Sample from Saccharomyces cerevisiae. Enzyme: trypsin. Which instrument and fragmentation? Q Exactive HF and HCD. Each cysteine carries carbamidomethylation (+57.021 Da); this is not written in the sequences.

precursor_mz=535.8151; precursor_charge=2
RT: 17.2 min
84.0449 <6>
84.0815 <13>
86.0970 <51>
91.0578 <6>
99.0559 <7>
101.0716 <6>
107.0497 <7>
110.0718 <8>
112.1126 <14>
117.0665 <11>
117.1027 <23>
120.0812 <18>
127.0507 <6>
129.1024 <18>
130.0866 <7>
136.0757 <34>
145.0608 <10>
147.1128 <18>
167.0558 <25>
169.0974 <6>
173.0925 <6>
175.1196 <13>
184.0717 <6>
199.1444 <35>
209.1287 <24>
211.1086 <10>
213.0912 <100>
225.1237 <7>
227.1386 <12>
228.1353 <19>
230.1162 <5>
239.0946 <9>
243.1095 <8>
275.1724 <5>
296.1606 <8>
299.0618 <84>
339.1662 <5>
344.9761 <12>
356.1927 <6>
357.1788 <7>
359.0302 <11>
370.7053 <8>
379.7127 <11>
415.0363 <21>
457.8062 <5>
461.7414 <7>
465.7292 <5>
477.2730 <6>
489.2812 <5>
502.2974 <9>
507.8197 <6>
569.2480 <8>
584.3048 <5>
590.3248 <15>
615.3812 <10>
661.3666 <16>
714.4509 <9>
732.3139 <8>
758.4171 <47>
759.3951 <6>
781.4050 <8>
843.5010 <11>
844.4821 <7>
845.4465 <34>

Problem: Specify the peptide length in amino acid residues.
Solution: A total of 9 residues.

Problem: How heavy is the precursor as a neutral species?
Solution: The m/z less the proton mass (1.00728), all multiplied by 2, is 1069.616 Da.

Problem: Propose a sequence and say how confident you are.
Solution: VQEVINQIK - 0.99

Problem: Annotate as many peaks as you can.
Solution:
imm. E-18: 84.0449
imm. K-17: 84.0815
imm. L/I: 86.0970
imm. Q: 101.0716
y1-18: 129.1024
y1-17: 130.0866
y1: 147.1128
b2-17: 211.1086
b2: 228.1353
b3-18: 339.1662
b3: 357.1788
y8-18^2: 477.2730
y4: 502.2974
y5: 615.3812
y6: 714.4509
y7: 843.5010

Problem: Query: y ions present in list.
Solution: y1, y4, y5, y6 and y7.

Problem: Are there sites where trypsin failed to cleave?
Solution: There are none.

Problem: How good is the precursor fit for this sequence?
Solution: The error is +2.3 ppm, given a calculated m/z of 535.8139.